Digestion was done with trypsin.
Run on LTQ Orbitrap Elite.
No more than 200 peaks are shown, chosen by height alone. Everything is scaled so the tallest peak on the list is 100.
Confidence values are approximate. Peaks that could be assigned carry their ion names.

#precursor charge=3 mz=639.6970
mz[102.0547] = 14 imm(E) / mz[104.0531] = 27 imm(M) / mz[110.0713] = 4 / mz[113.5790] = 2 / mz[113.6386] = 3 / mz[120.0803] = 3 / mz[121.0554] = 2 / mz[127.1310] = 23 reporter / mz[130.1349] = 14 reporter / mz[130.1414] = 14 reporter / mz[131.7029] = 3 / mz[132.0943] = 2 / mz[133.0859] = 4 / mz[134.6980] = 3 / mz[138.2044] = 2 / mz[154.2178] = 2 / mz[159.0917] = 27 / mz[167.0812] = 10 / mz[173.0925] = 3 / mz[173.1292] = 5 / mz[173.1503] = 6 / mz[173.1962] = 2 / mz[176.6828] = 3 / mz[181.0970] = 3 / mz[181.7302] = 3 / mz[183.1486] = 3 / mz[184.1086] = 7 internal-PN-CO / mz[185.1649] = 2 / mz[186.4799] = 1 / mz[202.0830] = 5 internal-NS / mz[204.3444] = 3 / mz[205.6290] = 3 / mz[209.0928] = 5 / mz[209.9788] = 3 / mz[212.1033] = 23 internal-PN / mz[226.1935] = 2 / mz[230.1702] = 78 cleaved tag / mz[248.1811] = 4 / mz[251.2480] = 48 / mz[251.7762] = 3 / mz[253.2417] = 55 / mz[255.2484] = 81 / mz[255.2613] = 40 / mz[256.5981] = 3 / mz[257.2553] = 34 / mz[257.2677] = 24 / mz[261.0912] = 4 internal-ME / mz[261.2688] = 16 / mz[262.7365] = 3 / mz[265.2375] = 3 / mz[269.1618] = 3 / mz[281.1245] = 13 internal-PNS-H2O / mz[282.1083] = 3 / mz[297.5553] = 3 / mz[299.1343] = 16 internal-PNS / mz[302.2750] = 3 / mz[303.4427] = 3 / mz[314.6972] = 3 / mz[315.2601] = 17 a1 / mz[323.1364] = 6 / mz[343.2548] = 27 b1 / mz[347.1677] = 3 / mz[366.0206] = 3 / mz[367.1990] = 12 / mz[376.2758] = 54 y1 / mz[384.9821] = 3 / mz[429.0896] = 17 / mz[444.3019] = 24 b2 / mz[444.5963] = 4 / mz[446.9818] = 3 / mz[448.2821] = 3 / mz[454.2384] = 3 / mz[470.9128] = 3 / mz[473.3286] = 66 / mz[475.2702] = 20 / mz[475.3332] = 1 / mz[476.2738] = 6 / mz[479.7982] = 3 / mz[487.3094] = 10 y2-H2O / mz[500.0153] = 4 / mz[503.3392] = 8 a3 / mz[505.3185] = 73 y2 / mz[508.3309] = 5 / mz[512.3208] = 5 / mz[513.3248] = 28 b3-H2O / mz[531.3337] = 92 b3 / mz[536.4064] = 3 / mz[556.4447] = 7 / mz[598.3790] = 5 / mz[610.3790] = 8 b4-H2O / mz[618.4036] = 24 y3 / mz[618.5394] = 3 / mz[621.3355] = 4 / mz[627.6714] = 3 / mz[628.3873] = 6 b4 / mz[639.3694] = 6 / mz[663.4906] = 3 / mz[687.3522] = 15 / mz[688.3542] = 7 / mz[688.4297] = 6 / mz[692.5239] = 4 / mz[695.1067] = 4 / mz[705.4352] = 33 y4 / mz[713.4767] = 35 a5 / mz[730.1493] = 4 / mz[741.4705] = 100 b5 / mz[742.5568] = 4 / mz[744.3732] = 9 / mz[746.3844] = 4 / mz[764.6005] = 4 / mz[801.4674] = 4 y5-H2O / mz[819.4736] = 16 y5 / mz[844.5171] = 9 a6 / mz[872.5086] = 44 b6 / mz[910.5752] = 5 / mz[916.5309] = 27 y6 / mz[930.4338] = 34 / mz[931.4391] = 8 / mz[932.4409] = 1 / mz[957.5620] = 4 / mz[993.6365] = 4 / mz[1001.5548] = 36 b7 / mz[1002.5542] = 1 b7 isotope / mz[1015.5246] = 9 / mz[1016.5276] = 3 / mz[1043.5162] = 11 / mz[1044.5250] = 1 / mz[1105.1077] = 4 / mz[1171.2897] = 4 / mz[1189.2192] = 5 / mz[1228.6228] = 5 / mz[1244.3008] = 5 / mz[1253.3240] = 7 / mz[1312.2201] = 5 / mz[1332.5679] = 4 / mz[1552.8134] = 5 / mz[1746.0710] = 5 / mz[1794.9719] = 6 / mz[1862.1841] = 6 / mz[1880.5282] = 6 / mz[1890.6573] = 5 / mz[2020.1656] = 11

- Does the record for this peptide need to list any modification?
  Yes, namely a TMT 6/10/11-plex tag on the N-terminus and a TMT 6/10/11-plex tag on K13.

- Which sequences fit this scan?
  - (+229.16)-ITSPLMEPNSIEK(+229.16) (99%)

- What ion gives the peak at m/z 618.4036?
  The annotation at m/z 618.4036 is y3, which stands for the last 3 residues (IEK), charge 1+.

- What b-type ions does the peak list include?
  b1, b2, b3, b4, b5, b6 and b7.